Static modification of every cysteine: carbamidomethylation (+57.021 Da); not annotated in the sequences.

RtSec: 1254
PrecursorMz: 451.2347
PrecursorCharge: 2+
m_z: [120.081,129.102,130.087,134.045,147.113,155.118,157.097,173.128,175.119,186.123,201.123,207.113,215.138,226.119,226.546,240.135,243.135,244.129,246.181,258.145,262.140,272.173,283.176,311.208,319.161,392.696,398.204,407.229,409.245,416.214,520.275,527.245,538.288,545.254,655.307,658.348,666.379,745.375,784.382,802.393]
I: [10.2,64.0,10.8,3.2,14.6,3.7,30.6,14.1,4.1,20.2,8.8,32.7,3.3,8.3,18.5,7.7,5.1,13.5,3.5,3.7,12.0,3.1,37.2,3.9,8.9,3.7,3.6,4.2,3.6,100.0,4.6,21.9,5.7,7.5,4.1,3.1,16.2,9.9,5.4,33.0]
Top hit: VGSIEPGKD
Estimated confidence: 0.50
Could also be: VGSLEPGKD (0.50)
Mass alone cannot separate the I and L versions.
Measured neutral mass: 900.455 Da
Marked peaks for the leading candidate:
129.102,a2
134.045,y1
157.097,b2
173.128,internal SI-CO
186.123,internal GK
201.123,internal SI
215.138,internal IE-CO
226.119,b3-H2O
240.135,internal GSI-H2O
243.135,internal IE
244.129,b3
258.145,internal GSI
262.140,y2
283.176,internal PGK
319.161,y3
392.696,y8-H2O(2+)
398.204,y4-H2O
416.214,y4
527.245,y5-H2O
545.254,y5
745.375,y7
784.382,y8-H2O
802.393,y8

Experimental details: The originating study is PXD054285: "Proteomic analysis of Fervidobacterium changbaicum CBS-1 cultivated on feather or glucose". The biological material was derived from Fervidobacterium changbaicum. Recorded for this sample: strain: CBS-1; genome: CP026721. Protease used: trypsin. Acquired on Orbitrap Exploris 480.